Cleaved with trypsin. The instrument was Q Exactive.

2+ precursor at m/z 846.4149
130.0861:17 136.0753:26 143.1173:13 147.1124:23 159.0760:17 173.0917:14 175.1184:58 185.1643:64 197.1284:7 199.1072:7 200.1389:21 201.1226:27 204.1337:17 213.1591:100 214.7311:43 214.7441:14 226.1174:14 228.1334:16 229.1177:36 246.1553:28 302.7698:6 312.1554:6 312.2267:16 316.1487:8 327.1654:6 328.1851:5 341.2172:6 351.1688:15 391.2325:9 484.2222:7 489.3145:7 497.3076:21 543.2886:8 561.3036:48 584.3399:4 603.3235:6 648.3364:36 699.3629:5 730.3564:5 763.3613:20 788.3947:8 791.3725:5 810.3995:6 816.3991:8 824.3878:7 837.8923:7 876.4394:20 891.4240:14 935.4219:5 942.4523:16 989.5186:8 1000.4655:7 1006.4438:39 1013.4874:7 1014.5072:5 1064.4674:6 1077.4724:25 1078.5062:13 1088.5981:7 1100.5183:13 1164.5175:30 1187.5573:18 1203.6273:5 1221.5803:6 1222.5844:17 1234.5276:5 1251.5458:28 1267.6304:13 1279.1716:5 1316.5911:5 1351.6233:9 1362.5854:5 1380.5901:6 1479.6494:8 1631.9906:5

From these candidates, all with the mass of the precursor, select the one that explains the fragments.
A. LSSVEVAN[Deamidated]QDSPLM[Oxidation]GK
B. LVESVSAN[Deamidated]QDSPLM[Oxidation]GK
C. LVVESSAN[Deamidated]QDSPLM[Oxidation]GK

Answer: C (LVVESSAN[Deamidated]QDSPLM[Oxidation]GK).

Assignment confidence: 95%
Interpreted peaks: y1-NH3+ 130.0861 | y1+ 147.1124 | SA internal 159.0760 | a2+ 185.1643 | VE-CO internal 201.1226 | y2+ 204.1337 | b2+ 213.1591 | VE internal 229.1177 | b3+ 312.2267 | VES internal 316.1487 | VVE internal 328.1851 | y3+ 351.1688 | y5-CH4SO+ 497.3076 | y5+ 561.3036 | y6-CH4SO+ 584.3399 | y6+ 648.3364 | y7-CH4SO+ 699.3629 | y7+ 763.3613 | precursor-NH3++ 837.8923 | y8+ 891.4240 | y9-CH4SO+ 942.4523 | y9+ 1006.4438 | y10-CH4SO+ 1013.4874 | y11-CH4SO+ 1100.5183 | y11+ 1164.5175 | y12-CH4SO+ 1187.5573 | y12-NH3+ 1234.5276 | y12+ 1251.5458 | y13-CH4SO+ 1316.5911 | y13-H2O+ 1362.5854 | y13+ 1380.5901 | y14+ 1479.6494